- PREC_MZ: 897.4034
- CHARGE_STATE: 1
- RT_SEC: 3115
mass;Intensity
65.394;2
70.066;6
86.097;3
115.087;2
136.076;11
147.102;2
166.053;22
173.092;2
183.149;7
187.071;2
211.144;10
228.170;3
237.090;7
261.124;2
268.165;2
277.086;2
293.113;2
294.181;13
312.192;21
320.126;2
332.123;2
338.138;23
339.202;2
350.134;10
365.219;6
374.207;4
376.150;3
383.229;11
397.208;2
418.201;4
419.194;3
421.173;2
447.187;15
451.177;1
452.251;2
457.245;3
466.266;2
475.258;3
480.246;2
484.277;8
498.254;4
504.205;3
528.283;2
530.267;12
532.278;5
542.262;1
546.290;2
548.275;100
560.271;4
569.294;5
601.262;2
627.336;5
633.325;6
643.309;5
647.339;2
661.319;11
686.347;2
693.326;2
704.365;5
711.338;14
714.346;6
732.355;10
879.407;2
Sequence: GEYPLTAM(+15.99) (almost certain)
Formula: C39H60N8O14S | Theoretical neutral mass: 896.3950 Da | Error: +1.3 ppm | Share of listed intensity explained: 84% | Bonds covered: 6 of 7 | Source protein: WD repeat-containing protein 74 (WDR74, Q6RFH5) | Residues the ladder does not order: G1-E2
Ions assigned:
ion	m/z
y5	548.28
y3	338.14
y1	166.05
internal-PLT	312.19
b4	447.19
y6	711.34
internal-PLT-H2O	294.18
y5-H2O	530.27
imm Y	136.08
internal-PLTA	383.23
b6	661.32
b7	732.36
internal-PL	211.14
b3	350.13
y5-CH4SO	484.28
internal-PL-CO	183.15
y2	237.09
b7-H2O	714.35
a6	633.33
imm P	70.07
a5	532.28
b6-H2O	643.31
a7	704.37
internal-YPL	374.21
b5	560.27
internal-YPLT	475.26
imm L/I	86.10
a4	419.19
b2	187.07
internal-EY	293.11
internal-YP	261.12
y2-CH4SO	173.09
y6-CH4SO	647.34
y3-H2O	320.13
y6-H2O	693.33
b5-H2O	542.26

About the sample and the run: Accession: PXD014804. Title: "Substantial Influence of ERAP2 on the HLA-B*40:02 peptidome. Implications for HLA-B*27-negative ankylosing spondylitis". The sample comes from Homo sapiens. Sample conditions: strain: HMy2.C1R transfected with HLA-B*40:02; material: B lymphoblastoid cells; extract: HLA class I-bound peptides (W6/32 immunoaffinity, acid elution). These peptides were analyzed without prior protease digestion. MS2 spectra: HCD, acquired on Q Exactive.